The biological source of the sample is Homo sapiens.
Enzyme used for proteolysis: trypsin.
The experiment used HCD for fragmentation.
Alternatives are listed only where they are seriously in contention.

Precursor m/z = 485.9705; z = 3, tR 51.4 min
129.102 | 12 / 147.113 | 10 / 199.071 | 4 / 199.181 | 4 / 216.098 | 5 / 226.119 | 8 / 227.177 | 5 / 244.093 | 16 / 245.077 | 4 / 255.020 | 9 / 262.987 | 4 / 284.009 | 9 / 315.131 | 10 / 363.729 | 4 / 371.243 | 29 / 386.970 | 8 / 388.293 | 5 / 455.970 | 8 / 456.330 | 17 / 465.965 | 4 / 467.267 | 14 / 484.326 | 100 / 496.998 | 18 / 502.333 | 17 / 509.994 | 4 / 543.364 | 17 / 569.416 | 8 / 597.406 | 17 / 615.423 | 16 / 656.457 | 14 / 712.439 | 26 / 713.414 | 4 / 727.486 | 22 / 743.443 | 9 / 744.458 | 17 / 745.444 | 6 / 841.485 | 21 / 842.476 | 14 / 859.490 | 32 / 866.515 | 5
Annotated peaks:
y1 147.11
y3 388.29
y4 502.33
y5 615.42
y6 744.46
y7 859.49
b3 371.24
b4 484.33
b5 597.41
b6 712.44
b7 841.49
y1-H2O 129.10
y6-H2O²⁺ 363.73
y7-NH3 842.48
a4 456.33
a5 569.42
internal-LL-CO 199.18
internal-LL 227.18
internal-DE 245.08
Likeliest peptide: RTLLIDELNKLK
Confidence: 99%
Modified residues: none
Calculated monoisotopic mass: 1454.8821 Da
Share of listed intensity explained: 65%
Cleavages seen: 8 of 11
Protein: Anillin (ANLN, Q9NQW6)
Location: 770-781
Protein's organism: Homo sapiens
Precursor neutral mass: 1454.890 Da
Order not fixed by the main ion series: R1-L3, K10-L11